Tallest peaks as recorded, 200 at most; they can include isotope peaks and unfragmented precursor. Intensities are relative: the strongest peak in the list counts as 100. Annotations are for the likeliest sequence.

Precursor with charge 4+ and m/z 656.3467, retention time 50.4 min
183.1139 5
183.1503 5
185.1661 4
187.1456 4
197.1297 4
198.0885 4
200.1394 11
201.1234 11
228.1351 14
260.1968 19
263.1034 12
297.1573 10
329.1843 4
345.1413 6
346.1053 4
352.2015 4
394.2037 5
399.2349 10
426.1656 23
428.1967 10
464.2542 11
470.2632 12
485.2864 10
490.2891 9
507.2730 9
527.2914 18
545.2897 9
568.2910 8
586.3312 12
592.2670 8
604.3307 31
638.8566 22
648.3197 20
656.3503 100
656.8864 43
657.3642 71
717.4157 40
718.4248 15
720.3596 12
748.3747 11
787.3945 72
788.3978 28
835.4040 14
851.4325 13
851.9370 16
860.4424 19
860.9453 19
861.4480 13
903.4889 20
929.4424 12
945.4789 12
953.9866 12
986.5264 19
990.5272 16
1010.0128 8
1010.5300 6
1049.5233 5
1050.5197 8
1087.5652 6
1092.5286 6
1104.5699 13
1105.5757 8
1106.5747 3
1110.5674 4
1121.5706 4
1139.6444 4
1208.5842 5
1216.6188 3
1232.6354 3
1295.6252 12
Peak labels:
260.1968: y2 +LK
490.2891: y4 +TE
604.3307: y5 +N
717.4157: y6 +L
903.4889: y7 +W
990.5272: y8 +S
1104.5699: y9 +N
1232.6354: y10 +Q
399.2349: b3 +RLE
527.2914: b4 +Q
1139.6444: b9
638.8566: b10 2+ +H
464.2542: b11 3+ +N
860.4424: b14 2+ +QNS
851.4325: b14-H2O 2+
851.9370: b14-NH3 2+
656.3503: prec 4+
329.1843: LNT internal
345.1413: NTE internal
718.4248: y6 M+1
860.9453: b14 2+ M+1
861.4480: b14 2+ M+2
1105.5757: y9 M+1
1106.5747: y9 M+2
Sequence: RLEQEKELLHNQNSWLNTELK (prob. 99%)
Modified residues: none | Formula: C114H184N34O37 | Calculated mass: 2621.3562 Da | Share of listed intensity explained: 42% | Backbone bonds with an ion: 12 of 20 | Observed mass: 2621.358 Da | Residues whose order the peaks leave open: R1-E3, E5-L9, T18-E19, L20-K21

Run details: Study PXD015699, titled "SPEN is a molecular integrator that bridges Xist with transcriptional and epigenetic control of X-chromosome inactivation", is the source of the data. In terms of species, the sample is from Mus musculus. Protease used: trypsin. Instrument: Q Exactive HF-X, HCD.